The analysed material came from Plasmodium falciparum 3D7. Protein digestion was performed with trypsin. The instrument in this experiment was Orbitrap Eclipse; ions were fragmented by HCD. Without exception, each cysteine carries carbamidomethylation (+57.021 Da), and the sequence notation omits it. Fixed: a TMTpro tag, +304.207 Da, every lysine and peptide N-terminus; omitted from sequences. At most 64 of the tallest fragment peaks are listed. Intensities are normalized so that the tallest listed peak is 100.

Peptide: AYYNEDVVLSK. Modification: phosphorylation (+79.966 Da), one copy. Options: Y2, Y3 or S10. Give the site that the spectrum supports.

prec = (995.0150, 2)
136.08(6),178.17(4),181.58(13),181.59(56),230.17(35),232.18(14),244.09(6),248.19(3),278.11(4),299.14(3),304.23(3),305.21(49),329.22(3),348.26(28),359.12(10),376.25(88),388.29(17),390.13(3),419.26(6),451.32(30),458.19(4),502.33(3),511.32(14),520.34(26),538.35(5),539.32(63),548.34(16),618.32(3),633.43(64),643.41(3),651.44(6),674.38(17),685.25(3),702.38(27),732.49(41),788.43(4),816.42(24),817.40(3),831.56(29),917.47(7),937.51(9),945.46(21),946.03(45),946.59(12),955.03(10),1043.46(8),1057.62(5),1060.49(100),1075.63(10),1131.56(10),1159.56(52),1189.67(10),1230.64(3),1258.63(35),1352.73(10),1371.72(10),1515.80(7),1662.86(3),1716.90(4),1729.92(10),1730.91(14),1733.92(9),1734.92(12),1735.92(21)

Modification at S10 explains b6 at 1060.49, b7 at 1159.56 and b8 at 1258.63; modification at Y3 does not. Placement on S10 fits b2 at 539.32, b6 at 1060.49 and b7 at 1159.56; placement on Y2 does not. The modification resides on S10; written in full, AYYNEDVVLS[Phospho]K.

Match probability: 0.99
Labelled peaks:
mz,ion
451.32,y1
618.32,y2
376.25,b1
539.32,b2
702.38,b3
816.42,b4
945.46,b5
1060.49,b6
1159.56,b7
1258.63,b8
1371.72,b9
520.34,y2-98
633.43,y3-98
732.49,y4-98
831.56,y5-98
946.59,y6-98
1075.63,y7-98
1189.67,y8-98
1352.73,y9-98
1515.80,y10-98
1043.46,b6-17
348.26,a1
511.32,a2
674.38,a3
788.43,a4
917.47,a5
1131.56,a7
1230.64,a8
946.03,prec-98^2
244.09,internal NE
278.11,internal YN
359.12,internal NED
458.19,internal NEDV
136.08,Y immonium
305.21,intact tag